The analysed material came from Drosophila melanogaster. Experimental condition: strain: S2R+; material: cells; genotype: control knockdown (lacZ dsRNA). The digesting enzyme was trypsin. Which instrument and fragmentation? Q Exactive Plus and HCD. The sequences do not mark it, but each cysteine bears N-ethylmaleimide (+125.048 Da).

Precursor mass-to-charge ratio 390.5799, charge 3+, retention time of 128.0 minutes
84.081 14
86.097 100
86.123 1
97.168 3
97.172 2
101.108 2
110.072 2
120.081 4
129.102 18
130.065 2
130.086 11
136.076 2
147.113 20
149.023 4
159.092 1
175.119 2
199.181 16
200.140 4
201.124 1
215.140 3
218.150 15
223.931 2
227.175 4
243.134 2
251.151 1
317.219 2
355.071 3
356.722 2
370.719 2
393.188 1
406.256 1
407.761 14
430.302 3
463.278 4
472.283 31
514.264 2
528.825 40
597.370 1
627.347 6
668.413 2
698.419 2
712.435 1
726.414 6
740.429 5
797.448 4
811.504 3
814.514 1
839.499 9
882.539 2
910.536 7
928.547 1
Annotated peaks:
* 147.113 = y1
* 218.150 = y2
* 317.219 = y3
* 430.302 = y4
* 814.514 = y7
* 407.761 = y7++
* 472.283 = y8++
* 528.825 = y9++
* 227.175 = b2
* 740.429 = b6
* 370.719 = b6++
* 129.102 = y1-H2O
* 130.086 = y1-NH3
* 200.140 = y2-H2O
* 201.124 = y2-NH3
* 463.278 = y8-H2O++
* 199.181 = a2
* 712.435 = a6
* 215.140 = LE-CO internal
* 243.134 = LE internal
* 514.264 = ELRD internal
* 84.081 = immonium K-NH3
* 86.097 = immonium L/I
* 101.108 = immonium K
Peptide candidates: {"ILELRDIVAK": "firm, 99%"}
Monoisotopic mass: 1168.7180 Da
Precursor error: -0.1 ppm
Backbone bonds with an ion: 7 of 9
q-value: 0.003
Residues whose order the peaks leave open: L4-D6